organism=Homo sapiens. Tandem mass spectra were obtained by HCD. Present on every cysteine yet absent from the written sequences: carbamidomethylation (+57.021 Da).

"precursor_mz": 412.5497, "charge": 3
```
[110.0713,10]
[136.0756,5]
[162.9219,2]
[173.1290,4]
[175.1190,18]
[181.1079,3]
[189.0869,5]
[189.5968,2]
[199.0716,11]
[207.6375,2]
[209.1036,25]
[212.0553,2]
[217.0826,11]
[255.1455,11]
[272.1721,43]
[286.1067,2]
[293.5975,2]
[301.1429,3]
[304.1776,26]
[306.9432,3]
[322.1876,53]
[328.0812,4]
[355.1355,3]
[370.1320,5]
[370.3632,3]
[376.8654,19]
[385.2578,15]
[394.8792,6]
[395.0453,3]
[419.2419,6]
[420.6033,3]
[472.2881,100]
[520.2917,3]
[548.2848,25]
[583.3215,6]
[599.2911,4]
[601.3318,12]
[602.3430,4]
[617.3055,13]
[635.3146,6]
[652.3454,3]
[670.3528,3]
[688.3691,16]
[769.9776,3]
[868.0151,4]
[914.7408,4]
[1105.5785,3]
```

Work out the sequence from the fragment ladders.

A precursor at m/z 412.5497 with charge 3+ means a neutral mass of 1234.627 Da.

Here is the y series, read from the C-terminus and starting from water plus a proton (19.018):
y1 175.1190: +156.1012 = R
y2 272.1721: +97.0531 = P
y3 385.2578: +113.0857 = L/I
y4 472.2881: +87.0303 = S
y5 601.3318: +129.0437 = E
y6 688.3691: +87.0373 = S
Subtract the last y ion from the whole peptide (MH+): 547.27 = a gap, left open

b ladder, read from the N-terminal end, beginning with a proton (1.007):
b2 209.1036: +208.0963 = perhaps A + H (order unknown)
b3 322.1876: +113.0840 = L/I
b4 419.2419: +97.0543 = P
b5 548.2848: +129.0429 = E
b6 635.3146: +87.0298 = S

These singly charged ions give only part of the sequence: <208.0963>LPESESLPR. Mass does not tell L from I, so L stands for either.

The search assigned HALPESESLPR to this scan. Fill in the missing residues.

208.0963 = HA (calculated 208.096)
Whole peptide: calculated 1234.631 Da, measured 1234.627.

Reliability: 0.99
Matched peaks: H immonium at 110.0713, y_1 at 175.1190, a_2 at 181.1079, int(ES-28) at 189.0869, int(ES-18) at 199.0716, b_2 at 209.1036, int(ES) at 217.0826, y_2-17 at 255.1455, y_2 at 272.1721, b_3-18 at 304.1776, b_3 at 322.1876, y_3 at 385.2578, b_4 at 419.2419, y_4 at 472.2881, a_5 at 520.2917, b_5 at 548.2848, y_5-18 at 583.3215, y_5 at 601.3318, b_6-18 at 617.3055, b_6 at 635.3146, y_6-18 at 670.3528, y_6 at 688.3691